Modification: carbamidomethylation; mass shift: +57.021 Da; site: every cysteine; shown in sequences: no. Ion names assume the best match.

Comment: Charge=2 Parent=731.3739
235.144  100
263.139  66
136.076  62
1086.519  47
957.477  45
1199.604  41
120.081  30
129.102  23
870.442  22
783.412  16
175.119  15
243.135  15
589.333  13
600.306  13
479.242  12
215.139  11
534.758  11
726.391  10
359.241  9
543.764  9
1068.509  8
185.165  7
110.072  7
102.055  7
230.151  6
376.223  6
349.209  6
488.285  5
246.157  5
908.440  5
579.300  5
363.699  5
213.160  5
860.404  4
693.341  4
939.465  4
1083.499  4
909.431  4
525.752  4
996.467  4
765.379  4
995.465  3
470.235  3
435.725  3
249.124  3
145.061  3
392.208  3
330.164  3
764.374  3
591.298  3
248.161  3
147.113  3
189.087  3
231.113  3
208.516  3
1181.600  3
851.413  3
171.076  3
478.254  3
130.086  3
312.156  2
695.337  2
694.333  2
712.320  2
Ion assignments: 175.119 [y1], 246.157 [y2], 359.241 [y3], 488.285 [y4], 589.333 [y5], 726.391 [y6], 363.699 [y6^2], 783.412 [y7], 392.208 [y7^2], 870.442 [y8], 435.725 [y8^2], 957.477 [y9], 479.242 [y9^2], 1086.519 [y10], 543.764 [y10^2], 1199.604 [y11], 600.306 [y11^2], 263.139 [b2], 376.223 [b3], 939.465 [y9-H2O], 470.235 [y9-H2O^2], 1068.509 [y10-H2O], 534.758 [y10-H2O^2], 1181.600 [y11-H2O], 591.298 [y11-H2O^2], 235.144 [a2], 145.061 [int SG], 185.165 [int VI-CO], 213.160 [int VI], 215.139 [int IE-CO], 243.135 [int IE], 312.156 [int IES-H2O], 330.164 [int IES], 102.055 [E immonium], 110.072 [H immonium], 136.076 [Y immonium]
Candidate: YVIESSGHTELAR (confident, 99%)
Chemical formula: C63H100N18O22
Calculated mass: 1460.7260 Da
Mass error: +5.0 ppm
Share of listed intensity explained: 81%
Bonds covered: 11 of 12
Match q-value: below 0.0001
Protein: Synaptopodin (SYNPO, A0ABI7YHV3)
Organism: Felis catus
Stretches of unproven order: Y1-V2
Looks chimeric with: TKSENGLEFTSSGSANTETTK (3+, m/z 730.35): 147.113 [y1], 230.151 [b2], 248.161 [y2], 349.209 [y3], 478.254 [y4], 579.300 [y5], 693.341 [y6], 851.413 [y8], 908.440 [y9], 995.465 [y10]

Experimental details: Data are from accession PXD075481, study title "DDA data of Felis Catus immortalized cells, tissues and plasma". Sample origin: Felis catus. Sample details: material: brain tissue; health: healthy. The peptides result from digestion with trypsin. The mass spectrometer used was Q Exactive HF, with HCD as the fragmentation method.